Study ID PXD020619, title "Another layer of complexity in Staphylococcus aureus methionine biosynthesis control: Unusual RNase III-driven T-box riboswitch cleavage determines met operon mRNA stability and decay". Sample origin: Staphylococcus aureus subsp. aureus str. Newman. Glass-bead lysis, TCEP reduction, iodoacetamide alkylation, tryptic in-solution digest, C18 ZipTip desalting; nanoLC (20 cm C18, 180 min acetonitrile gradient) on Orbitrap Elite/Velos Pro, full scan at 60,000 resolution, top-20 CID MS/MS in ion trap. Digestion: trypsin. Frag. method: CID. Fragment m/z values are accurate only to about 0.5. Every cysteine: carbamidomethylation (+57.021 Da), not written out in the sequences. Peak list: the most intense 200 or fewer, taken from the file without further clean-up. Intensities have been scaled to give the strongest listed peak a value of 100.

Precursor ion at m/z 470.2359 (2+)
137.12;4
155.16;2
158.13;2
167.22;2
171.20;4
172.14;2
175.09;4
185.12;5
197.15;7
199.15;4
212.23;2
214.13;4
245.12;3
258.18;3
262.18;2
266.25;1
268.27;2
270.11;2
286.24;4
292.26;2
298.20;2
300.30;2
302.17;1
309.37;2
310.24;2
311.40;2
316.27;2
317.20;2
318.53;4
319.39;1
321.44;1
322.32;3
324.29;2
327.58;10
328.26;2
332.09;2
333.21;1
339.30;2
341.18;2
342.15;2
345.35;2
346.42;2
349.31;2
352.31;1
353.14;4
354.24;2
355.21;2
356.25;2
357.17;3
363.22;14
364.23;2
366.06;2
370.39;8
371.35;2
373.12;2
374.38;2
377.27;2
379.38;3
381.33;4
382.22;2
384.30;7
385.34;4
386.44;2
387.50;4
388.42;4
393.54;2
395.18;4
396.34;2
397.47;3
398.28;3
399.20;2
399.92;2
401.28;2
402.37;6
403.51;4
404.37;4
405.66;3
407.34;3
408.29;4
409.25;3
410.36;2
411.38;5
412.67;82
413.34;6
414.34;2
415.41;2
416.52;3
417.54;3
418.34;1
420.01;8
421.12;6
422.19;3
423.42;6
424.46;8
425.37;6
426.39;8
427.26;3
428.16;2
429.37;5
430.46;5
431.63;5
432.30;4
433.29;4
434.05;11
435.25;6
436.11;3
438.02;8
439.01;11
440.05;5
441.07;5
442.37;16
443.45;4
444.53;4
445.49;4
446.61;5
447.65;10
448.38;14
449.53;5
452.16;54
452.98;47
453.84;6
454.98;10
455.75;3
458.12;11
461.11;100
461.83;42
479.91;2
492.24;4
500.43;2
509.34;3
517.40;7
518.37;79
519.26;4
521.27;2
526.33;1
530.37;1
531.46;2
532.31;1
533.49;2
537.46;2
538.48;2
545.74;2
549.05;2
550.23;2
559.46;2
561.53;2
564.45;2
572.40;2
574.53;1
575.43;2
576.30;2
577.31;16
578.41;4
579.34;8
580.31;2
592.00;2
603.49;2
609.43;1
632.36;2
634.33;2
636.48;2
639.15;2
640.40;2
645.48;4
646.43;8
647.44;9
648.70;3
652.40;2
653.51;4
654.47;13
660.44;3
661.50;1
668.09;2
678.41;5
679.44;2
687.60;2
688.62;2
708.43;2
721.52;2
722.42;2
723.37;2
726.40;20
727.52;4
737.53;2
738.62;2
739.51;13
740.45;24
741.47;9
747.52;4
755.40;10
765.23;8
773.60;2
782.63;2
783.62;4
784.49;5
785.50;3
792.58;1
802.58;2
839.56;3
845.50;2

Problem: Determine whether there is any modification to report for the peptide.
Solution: No, nothing to report.

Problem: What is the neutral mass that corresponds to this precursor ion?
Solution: From (m/z − 1.00728) × 2 we get 938.457 Da.

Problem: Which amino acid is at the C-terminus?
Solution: Arginine (R).

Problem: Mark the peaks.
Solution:
461.11: p-H2O(2+)
726.40: y6
577.31: b5
448.38: b4
363.22: y3
765.23: b7
579.34: y5
197.15: b2-NH3
678.41: b6
449.53: b4 iso1
175.09: y1
578.41: b5 iso1
492.24: y4
214.13: b2
727.52: y6 iso1
262.18: y2
364.23: y3 iso1
580.31: y5 iso1
679.44: b6 iso1

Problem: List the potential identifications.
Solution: GRFSETSR
Assignment confidence: confident, 99%

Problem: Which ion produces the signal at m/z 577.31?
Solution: At m/z 577.31: b5, corresponding to the first 5 residues (GRFSE), charge 1+.